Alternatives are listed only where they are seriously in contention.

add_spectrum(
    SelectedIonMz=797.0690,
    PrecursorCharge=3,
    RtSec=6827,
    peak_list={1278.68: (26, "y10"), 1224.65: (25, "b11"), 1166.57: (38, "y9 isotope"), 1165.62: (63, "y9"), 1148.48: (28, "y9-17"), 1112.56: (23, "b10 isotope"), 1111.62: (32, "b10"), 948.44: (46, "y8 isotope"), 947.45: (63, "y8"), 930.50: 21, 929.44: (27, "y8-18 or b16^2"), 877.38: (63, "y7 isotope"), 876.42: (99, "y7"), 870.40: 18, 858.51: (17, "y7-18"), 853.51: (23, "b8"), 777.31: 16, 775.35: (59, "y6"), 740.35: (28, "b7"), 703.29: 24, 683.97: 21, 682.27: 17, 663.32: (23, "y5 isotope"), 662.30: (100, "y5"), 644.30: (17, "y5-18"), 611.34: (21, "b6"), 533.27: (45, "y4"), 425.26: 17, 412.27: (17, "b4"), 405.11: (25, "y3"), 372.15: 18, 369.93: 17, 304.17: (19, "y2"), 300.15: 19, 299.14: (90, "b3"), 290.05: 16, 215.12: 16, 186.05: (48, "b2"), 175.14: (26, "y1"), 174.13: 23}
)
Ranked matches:
  ANLLQAEIEELW(+31.99)ATLEQTER	90%
Mods: dioxidation on W12; Calculated monoisotopic mass: 2388.1809 Da; Mass error: +1.8 ppm; Explained intensity: 82%; Backbone bonds with an ion: 16 of 19; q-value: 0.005; Protein: Myosin-8 (MYH8, P13535); Protein's organism: Homo sapiens; Neutral mass: 2388.185 Da

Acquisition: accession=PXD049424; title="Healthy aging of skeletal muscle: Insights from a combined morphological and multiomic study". The analysed material came from Homo sapiens. Experimental condition: material: skeletal muscle biopsy; clinical group: healthy (no neuromuscular disorder); extract: whole tissue protein lysate, tryptic digest. The peptides come from proteins digested with trypsin. Instrument = Orbitrap Fusion Lumos; fragmentation = HCD. Fragment tolerance: 0.5 m/z.